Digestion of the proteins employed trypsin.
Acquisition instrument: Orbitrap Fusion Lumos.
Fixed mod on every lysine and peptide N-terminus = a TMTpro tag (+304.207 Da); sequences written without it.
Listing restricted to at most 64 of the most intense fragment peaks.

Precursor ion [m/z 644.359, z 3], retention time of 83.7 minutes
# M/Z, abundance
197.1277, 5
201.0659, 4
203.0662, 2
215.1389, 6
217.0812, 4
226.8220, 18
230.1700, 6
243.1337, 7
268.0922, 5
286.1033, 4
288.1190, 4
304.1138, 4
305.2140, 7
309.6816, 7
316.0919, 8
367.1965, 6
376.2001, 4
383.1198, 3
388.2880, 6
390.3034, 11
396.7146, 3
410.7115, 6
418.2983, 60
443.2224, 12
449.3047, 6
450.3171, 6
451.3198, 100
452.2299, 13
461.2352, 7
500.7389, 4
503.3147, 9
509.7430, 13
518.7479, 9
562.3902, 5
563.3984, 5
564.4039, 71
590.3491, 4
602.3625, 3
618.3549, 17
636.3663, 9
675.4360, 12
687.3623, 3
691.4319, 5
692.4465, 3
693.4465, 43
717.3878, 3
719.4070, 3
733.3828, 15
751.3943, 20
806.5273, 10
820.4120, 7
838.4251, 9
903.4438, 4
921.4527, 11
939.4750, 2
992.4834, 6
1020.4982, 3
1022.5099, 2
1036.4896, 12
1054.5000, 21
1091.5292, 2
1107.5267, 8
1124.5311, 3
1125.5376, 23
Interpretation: IW(diox)DSTDALELK - 0.90
Molecular formula: C74[13C]14H141N15[15N]4O28
Theoretical neutral mass: 1930.0545 Da
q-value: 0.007
Matched peaks: y1 451.3198, y2 564.4039, b1 418.2983, y3 693.4465, b7 1125.5376, b6 1054.5000, b3 751.3943, b2-H2O 618.3549, b3-H2O 733.3828, y3-H2O 675.4360, b6-H2O 1036.4896, a1 390.3034, y4 806.5273, b2 636.3663, b4 838.4251, b7-H2O 1107.5267, whole tag 305.2140, b4-H2O 820.4120, int(LE) 243.1337, int(LE-CO) 215.1389, int(DST-H2O) 286.1033, int(TD) 217.0812, int(TDA) 288.1190, int(DST) 304.1138, b5 939.4750, int(DS) 203.0662